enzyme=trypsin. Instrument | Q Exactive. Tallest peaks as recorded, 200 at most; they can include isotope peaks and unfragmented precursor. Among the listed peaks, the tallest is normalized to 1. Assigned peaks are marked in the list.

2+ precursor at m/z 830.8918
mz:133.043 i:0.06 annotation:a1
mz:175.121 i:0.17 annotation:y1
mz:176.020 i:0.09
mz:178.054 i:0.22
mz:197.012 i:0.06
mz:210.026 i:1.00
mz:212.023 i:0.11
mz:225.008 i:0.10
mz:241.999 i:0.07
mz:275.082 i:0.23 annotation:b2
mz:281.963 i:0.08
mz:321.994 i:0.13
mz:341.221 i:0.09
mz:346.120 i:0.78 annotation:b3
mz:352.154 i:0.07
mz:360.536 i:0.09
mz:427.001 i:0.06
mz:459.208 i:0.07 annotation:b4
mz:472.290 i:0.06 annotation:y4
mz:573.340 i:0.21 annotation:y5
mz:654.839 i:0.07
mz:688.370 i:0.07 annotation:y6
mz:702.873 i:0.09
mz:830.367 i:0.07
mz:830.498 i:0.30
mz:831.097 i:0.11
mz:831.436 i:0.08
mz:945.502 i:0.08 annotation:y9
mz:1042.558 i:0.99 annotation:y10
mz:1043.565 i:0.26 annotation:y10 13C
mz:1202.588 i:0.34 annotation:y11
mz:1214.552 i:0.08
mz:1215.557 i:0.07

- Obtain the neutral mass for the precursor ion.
  The value is 1659.769 Da, the product of (m/z − 1.00728) and 2.

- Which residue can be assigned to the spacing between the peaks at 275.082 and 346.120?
  The peaks are 71.038 apart, matching alanine (A) with residue mass 71.037.

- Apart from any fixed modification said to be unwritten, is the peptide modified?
  Yes, it is modified: carbamidomethylation on C1 and carbamidomethylation on C5.

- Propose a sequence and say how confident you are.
    C(+57.02)NALC(+57.02)PGTVDTPSLR (99%)

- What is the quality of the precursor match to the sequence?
  The m/z should be 830.8927 in theory, so the error is -1.1 ppm.

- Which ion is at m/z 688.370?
  That's y6 at m/z 688.370, in other words the last 6 residues (DTPSLR), charge 1+.